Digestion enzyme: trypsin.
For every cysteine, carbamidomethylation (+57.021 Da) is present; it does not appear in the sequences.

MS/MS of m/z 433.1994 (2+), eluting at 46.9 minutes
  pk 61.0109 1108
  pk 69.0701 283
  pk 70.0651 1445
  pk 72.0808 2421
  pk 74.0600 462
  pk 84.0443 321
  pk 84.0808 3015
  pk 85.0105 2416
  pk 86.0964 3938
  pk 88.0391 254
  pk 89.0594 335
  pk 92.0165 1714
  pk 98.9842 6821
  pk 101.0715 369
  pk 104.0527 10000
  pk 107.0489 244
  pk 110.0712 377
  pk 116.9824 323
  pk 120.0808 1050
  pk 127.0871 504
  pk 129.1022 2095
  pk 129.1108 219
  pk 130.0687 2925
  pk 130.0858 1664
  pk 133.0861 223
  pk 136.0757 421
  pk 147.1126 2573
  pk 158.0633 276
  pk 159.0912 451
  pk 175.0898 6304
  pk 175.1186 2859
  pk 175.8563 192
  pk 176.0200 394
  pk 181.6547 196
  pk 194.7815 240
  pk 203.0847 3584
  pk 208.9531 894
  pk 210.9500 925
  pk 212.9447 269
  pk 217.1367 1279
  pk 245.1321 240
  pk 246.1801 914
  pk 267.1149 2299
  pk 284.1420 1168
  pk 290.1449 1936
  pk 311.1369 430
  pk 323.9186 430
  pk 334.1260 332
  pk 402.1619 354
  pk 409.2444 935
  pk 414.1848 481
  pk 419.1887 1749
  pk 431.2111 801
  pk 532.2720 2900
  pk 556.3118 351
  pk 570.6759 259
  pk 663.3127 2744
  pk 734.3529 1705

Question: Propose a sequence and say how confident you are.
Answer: MAMIEDR (confidence 99%)

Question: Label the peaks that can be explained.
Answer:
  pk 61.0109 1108 ?
  pk 69.0701 283 ?
  pk 70.0651 1445 ?
  pk 72.0808 2421 ?
  pk 74.0600 462 ?
  pk 84.0443 321 E-H2O immonium
  pk 84.0808 3015 ?
  pk 85.0105 2416 ?
  pk 86.0964 3938 L/I immonium
  pk 88.0391 254 D immonium
  pk 89.0594 335 ?
  pk 92.0165 1714 ?
  pk 98.9842 6821 ?
  pk 101.0715 369 ?
  pk 104.0527 10000 M immonium
  pk 107.0489 244 ?
  pk 110.0712 377 ?
  pk 116.9824 323 ?
  pk 120.0808 1050 ?
  pk 127.0871 504 ?
  pk 129.1022 2095 ?
  pk 129.1108 219 ?
  pk 130.0687 2925 ?
  pk 130.0858 1664 ?
  pk 133.0861 223 ?
  pk 136.0757 421 ?
  pk 147.1126 2573 ?
  pk 158.0633 276 ?
  pk 159.0912 451 ?
  pk 175.0898 6304 a2+
  pk 175.1186 2859 y1+
  pk 175.8563 192 ?
  pk 176.0200 394 ?
  pk 181.6547 196 ?
  pk 194.7815 240 ?
  pk 203.0847 3584 b2+
  pk 208.9531 894 ?
  pk 210.9500 925 ?
  pk 212.9447 269 ?
  pk 217.1367 1279 internal-MI-CO
  pk 245.1321 240 internal-MI
  pk 246.1801 914 ?
  pk 267.1149 2299 ?
  pk 284.1420 1168 ?
  pk 290.1449 1936 y2+
  pk 311.1369 430 ?
  pk 323.9186 430 ?
  pk 334.1260 332 b3+
  pk 402.1619 354 y3-NH3+
  pk 409.2444 935 ?
  pk 414.1848 481 ?
  pk 419.1887 1749 y3+
  pk 431.2111 801 ?
  pk 532.2720 2900 y4+
  pk 556.3118 351 ?
  pk 570.6759 259 ?
  pk 663.3127 2744 y5+
  pk 734.3529 1705 y6+

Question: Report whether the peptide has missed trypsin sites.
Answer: Zero missed sites.